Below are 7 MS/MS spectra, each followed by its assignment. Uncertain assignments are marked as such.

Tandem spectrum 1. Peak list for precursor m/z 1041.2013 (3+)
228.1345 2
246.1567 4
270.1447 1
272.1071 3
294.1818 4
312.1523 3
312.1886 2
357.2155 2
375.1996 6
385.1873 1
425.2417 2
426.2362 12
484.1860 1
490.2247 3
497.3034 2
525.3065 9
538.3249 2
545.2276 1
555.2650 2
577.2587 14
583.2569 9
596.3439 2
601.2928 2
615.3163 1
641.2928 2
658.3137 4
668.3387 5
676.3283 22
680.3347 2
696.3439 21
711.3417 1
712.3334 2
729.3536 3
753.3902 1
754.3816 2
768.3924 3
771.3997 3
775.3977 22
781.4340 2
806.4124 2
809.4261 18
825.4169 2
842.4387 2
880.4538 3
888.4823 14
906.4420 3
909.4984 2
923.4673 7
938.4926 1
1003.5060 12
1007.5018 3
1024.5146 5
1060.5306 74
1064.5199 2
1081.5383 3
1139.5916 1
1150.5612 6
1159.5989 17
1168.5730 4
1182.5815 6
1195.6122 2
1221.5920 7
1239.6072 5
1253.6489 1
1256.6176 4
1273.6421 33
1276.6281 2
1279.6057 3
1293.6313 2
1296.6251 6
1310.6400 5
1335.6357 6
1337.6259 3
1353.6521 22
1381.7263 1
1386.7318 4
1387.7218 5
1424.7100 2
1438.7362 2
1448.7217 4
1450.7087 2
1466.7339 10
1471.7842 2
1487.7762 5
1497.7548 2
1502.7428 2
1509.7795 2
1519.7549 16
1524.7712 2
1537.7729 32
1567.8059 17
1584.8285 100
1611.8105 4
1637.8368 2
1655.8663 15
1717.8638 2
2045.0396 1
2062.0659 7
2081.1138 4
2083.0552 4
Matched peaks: 246.1567 is y2; 375.1996 is y3; 490.2247 is y4; 577.2587 is y5; 676.3283 is y6; 775.3977 is y7; 888.4823 is y8; 1003.5060 is y9; 1060.5306 is y10; 1159.5989 is y11; 1273.6421 is y12; 1386.7318 is y13; 1487.7762 is y14; 1584.8285 is y15; 1655.8663 is y16; 272.1071 is b2; 484.1860 is b4; 583.2569 is b5; 696.3439 is b6; 809.4261 is b7; 923.4673 is b8; 1024.5146 is b9; 1081.5383 is b10; 1168.5730 is b11; 1239.6072 is b12; 1296.6251 is b13; 1353.6521 is b14; 1466.7339 is b15; 1537.7729 is b16; 2062.0659 is b21; 1438.7362 is b29++; 658.3137 is y6-H2O; 1256.6176 is y12-NH3; 1567.8059 is y15-NH3; 906.4420 is b8-NH3; 1064.5199 is b10-NH3; 1150.5612 is b11-H2O; 1221.5920 is b12-H2O; 1279.6057 is b13-NH3; 1335.6357 is b14-H2O; 1448.7217 is b15-H2O; 1519.7549 is b16-H2O; 1717.8638 is b18-H2O; 2045.0396 is b21-NH3; 555.2650 is a5; 781.4340 is a7; 1509.7795 is a16; 228.1345 is int. IN; 270.1447 is int. APT; 425.2417 is int. PDVI; 426.2362 is int. PTLN; 525.3065 is int. PTLNV; 538.3249 is int. PDVII
Proposed peptide: C[Pyro-carbamidomethyl]KPDVIINTGSAGGLAPTLNVGDIVVSDEAR [more likely than not]

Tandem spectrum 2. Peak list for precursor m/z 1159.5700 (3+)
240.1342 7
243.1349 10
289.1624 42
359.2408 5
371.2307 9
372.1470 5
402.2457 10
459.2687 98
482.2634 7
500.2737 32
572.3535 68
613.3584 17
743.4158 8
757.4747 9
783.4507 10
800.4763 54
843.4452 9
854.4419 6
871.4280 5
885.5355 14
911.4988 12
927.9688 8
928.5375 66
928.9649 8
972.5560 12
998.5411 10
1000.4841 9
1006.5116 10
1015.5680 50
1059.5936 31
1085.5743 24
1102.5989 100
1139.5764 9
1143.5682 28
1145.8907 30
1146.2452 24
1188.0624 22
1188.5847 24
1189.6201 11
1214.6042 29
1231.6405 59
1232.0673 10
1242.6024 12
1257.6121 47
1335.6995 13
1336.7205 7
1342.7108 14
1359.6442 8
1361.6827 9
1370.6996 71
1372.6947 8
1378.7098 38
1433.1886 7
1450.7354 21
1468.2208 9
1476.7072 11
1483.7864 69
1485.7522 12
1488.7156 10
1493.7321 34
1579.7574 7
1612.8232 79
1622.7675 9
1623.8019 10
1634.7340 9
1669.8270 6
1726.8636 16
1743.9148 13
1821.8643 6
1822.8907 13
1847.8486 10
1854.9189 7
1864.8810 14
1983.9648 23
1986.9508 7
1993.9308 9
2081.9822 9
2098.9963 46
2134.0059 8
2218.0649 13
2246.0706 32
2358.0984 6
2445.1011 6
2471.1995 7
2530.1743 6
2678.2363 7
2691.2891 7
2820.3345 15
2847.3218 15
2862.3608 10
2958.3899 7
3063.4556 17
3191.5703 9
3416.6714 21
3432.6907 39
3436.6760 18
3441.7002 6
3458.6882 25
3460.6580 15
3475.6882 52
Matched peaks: 289.1624 is y3; 402.2457 is y4; 459.2687 is y5; 572.3535 is y6; 800.4763 is y8; 928.5375 is y10; 1015.5680 is y11; 1102.5989 is y12; 1231.6405 is y13; 1378.7098 is y14; 1493.7321 is y15; 1622.7675 is y16; 1864.8810 is y19; 1993.9308 is y20; 2471.1995 is y24; 243.1349 is b2; 371.2307 is b3; 500.2737 is b4; 613.3584 is b5; 843.4452 is b7; 1006.5116 is b8; 1143.5682 is b9; 1257.6121 is b10; 1370.6996 is b11; 1483.7864 is b12; 1612.8232 is b13; 1726.8636 is b15; 1854.9189 is b16; 927.9688 is b16++; 1983.9648 is b17; 2098.9963 is b18; 2246.0706 is b19; 1188.0624 is b20++; 783.4507 is y8-NH3; 911.4988 is y10-NH3; 998.5411 is y11-NH3; 1085.5743 is y12-NH3; 1214.6042 is y13-NH3; 1361.6827 is y14-NH3; 1476.7072 is y15-NH3; 1847.8486 is y19-NH3; 1359.6442 is y26-NH3++; 2847.3218 is y27-NH3; 482.2634 is b4-H2O; 2081.9822 is b18-NH3; 2358.0984 is b20-NH3; 2445.1011 is b21-NH3; 1342.7108 is a11; 2218.0649 is a19
Proposed peptide: LEKEIETYHNLLEGGQEDFESSGAGK[Carbamyl]IGLGGR [highly likely]

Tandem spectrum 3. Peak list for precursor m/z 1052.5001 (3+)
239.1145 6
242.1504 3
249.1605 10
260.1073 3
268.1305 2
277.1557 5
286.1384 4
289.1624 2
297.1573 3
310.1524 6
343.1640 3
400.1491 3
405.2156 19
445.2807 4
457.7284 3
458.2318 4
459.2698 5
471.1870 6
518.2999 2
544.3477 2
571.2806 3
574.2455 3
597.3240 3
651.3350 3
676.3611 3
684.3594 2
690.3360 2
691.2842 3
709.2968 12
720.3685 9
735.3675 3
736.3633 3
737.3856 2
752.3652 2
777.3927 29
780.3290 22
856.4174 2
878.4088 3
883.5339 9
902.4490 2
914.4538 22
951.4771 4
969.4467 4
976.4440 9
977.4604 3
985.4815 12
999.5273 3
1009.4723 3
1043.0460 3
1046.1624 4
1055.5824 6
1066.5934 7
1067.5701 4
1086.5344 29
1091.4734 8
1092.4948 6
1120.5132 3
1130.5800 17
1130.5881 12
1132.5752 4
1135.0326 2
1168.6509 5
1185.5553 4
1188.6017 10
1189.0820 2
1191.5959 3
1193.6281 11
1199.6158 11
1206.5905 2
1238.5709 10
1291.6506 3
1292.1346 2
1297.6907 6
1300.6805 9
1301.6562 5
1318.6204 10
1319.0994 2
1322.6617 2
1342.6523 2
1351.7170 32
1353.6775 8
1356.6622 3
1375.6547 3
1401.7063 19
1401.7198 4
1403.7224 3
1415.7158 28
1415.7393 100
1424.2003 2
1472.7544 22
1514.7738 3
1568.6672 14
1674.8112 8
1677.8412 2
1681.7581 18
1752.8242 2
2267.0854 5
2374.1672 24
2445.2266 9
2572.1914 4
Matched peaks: 735.3675 is y5; 1130.5800 is y9; 1415.7158 is y12; 1514.7738 is y13; 1674.8112 is y14; 951.4771 is y16++; 277.1557 is b2; 405.2156 is b3; 518.2999 is b4; 878.4088 is b7; 1120.5132 is b9; 1351.7170 is y12-CH4SO; 249.1605 is a2
Proposed peptide: YLQLC[Carbamidomethyl]AEQNMQVC[Carbamidomethyl]VPSTPAQVYHM[Oxidation]LR with an M+3 precursor [highly likely]

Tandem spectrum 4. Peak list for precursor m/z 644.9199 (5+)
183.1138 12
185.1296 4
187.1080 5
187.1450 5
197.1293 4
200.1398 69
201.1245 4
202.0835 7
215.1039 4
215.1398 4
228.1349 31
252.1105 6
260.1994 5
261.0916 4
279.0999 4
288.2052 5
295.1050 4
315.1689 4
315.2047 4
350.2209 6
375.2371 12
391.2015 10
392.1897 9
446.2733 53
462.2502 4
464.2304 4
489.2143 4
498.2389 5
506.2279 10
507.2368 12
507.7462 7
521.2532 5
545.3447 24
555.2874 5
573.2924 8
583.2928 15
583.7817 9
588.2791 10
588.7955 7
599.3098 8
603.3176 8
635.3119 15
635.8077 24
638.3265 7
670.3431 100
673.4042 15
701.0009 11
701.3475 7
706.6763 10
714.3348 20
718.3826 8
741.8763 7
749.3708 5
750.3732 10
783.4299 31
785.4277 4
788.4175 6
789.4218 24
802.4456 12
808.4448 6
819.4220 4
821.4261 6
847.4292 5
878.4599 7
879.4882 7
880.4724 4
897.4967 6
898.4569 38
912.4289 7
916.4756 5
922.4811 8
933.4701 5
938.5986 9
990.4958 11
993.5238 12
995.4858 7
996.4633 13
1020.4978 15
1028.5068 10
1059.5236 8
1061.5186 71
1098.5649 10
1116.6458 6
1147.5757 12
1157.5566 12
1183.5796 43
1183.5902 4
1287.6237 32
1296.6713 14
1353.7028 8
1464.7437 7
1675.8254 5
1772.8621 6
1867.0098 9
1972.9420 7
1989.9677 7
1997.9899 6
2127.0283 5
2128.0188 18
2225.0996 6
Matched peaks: 288.2052 is y2; 375.2371 is y3; 446.2733 is y4; 545.3447 is y5; 673.4042 is y6; 802.4456 is y7; 788.4175 is y14++; 573.2924 is y26^5; 228.1349 is b2; 701.3475 is b13++; 785.4277 is y7-NH3; 200.1398 is a2
Proposed peptide: QVMVYTHDSIGLGEDGPTH[Carbamidomethyl]QPVEQVASLR [less likely] or QVM[Carbamidomethyl]VYTHDSIGLGEDGPTHQPVEQVASLR [less likely]

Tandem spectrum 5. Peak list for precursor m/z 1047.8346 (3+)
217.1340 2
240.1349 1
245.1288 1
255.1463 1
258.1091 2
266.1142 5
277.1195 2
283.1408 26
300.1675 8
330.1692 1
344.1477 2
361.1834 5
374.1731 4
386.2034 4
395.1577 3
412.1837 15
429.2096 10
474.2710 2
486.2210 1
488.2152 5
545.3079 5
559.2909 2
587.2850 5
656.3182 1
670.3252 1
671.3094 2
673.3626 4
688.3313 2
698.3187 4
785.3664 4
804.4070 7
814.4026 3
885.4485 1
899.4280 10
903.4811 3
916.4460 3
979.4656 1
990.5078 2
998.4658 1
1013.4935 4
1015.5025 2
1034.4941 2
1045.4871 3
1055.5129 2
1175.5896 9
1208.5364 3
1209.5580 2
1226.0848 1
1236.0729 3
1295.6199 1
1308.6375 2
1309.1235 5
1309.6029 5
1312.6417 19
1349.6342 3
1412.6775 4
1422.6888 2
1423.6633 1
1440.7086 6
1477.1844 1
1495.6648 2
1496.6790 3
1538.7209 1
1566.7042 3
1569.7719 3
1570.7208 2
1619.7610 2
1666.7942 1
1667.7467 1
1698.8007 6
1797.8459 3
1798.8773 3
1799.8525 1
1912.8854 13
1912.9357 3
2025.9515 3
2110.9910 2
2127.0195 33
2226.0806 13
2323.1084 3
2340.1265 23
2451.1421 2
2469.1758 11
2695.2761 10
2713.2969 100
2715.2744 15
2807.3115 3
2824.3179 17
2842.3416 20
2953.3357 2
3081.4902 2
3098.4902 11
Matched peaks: 361.1834 is y3; 474.2710 is y4; 545.3079 is y5; 673.3626 is y6; 804.4070 is y7; 903.4811 is y8; 990.5078 is y9; 1175.5896 is y11; 1312.6417 is y12; 1440.7086 is y13; 1569.7719 is y14; 785.3664 is y14++; 1698.8007 is y15; 1797.8459 is y16; 899.4280 is y16++; 1912.8854 is y17; 2025.9515 is y18; 1013.4935 is y18++; 2127.0195 is y19; 2226.0806 is y20; 2340.1265 is y21; 1308.6375 is y23++; 2713.2969 is y24; 2842.3416 is y25; 300.1675 is b2; 429.2096 is b3; 1015.5025 is b8; 2469.1758 is b21; 885.4485 is y8-H2O; 1295.6199 is y12-NH3; 1422.6888 is y13-H2O; 1423.6633 is y13-NH3; 1055.5129 is y19-NH3++; 2323.1084 is y21-NH3; 2695.2761 is y24-H2O; 2824.3179 is y25-H2O; 1412.6775 is y25-H2O++; 2953.3357 is y26-NH3; 1477.1844 is y26-NH3++; 283.1408 is b2-NH3; 412.1837 is b3-NH3; 998.4658 is b8-NH3; 2451.1421 is b21-H2O; 1226.0848 is b21-H2O++; 217.1340 is int. PF-CO; 245.1288 is int. PF; 258.1091 is int. QE; 277.1195 is int. FE; 330.1692 is int. TLD; 344.1477 is int. DVE; 374.1731 is int. EPF; 486.2210 is int. VEEQ; 488.2152 is int. PFEN; 587.2850 is int. PFENV; 688.3313 is int. PFENVT
Proposed peptide: K[Carbamyl]QEPFENVTLDVEEQHQGSVMQALGER [more likely than not] or [Carbamyl]-KQEPFENVTLDVEEQHQGSVMQALGER [less likely]

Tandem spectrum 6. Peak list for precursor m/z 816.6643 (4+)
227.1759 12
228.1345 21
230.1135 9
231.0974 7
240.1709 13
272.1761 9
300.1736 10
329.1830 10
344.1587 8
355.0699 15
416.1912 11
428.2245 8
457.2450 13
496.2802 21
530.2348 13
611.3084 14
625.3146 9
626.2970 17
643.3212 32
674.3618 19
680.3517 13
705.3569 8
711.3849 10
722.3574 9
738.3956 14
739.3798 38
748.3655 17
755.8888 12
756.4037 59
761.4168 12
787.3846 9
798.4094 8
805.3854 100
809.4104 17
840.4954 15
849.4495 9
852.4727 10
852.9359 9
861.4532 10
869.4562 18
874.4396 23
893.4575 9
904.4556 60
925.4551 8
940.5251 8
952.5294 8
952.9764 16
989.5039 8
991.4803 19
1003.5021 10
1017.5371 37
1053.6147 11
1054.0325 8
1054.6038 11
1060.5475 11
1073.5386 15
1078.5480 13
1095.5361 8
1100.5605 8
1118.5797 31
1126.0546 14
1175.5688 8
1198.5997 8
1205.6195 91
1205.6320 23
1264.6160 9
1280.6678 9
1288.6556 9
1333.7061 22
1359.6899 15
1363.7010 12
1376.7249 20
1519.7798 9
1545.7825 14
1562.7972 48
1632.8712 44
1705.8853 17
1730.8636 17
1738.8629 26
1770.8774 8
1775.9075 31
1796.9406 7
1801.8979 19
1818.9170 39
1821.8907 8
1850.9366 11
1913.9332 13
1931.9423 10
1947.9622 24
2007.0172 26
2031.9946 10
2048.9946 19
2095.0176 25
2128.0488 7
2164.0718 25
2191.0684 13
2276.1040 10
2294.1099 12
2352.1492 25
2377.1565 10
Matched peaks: nothing assigned
Proposed peptide: unassigned

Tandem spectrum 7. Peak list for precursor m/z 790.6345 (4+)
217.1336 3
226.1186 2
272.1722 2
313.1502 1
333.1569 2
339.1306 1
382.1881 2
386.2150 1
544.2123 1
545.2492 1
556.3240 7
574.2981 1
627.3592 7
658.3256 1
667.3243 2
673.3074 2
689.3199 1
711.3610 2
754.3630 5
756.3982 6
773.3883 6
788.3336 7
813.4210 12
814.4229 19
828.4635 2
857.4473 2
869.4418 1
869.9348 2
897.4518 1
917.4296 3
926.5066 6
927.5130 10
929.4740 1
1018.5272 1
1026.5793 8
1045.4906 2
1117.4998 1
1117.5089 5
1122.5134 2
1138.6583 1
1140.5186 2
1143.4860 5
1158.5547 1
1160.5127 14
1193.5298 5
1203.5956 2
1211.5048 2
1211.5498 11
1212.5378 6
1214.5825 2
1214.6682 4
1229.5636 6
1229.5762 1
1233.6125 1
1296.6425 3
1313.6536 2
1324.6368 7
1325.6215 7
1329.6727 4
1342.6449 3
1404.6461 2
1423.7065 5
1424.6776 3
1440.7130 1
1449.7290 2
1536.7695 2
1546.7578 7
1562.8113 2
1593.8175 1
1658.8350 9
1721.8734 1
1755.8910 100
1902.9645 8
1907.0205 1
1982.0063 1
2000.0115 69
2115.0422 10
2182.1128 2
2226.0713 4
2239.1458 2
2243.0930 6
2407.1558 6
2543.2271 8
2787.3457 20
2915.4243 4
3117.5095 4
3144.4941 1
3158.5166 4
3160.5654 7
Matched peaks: 828.4635 is y6; 1214.6682 is y9; 1329.6727 is y10; 773.3883 is y12++; 1658.8350 is y13; 1755.8910 is y14; 1902.9645 is y15; 2000.0115 is y16; 2115.0422 is y17; 2243.0930 is y18; 1203.5956 is y19++; 2543.2271 is y20; 897.4518 is y21+++; 2787.3457 is y22; 1536.7695 is y24++; 754.3630 is b6; 917.4296 is b7; 1045.4906 is b8; 1160.5127 is b9; 1404.6461 is b11; 1440.7130 is y11-H2O; 869.4418 is y14-H2O++; 869.9348 is y14-NH3++; 1982.0063 is y16-H2O; 2226.0713 is y18-NH3; 1143.4860 is b9-NH3; 382.1881 is int. PFH; 544.2123 is int. HYQD; 545.2492 is int. PFHY; 673.3074 is int. PFHYQ; 788.3336 is int. PFHYQD
Proposed peptide: SNK[Carbamyl]PFHYQDPFPLSEDRTEYYLLTR [about even] or [Carbamyl]-SNKPFHYQDPFPLSEDRTEYYLLTR [less likely]

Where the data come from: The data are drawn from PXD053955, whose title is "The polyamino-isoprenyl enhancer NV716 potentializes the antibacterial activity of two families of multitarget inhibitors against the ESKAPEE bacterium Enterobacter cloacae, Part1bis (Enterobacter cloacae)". The sample material stems from Enterobacter cloacae. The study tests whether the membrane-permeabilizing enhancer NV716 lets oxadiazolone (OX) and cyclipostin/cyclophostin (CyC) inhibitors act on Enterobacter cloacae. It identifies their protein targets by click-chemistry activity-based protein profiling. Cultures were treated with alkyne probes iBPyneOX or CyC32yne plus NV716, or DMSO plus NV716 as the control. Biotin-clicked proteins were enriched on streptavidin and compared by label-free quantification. The protease used was trypsin. The instrument used was Q Exactive Plus. Fragment m/z values are singly charged equivalents where a charge could be assigned, and as recorded otherwise.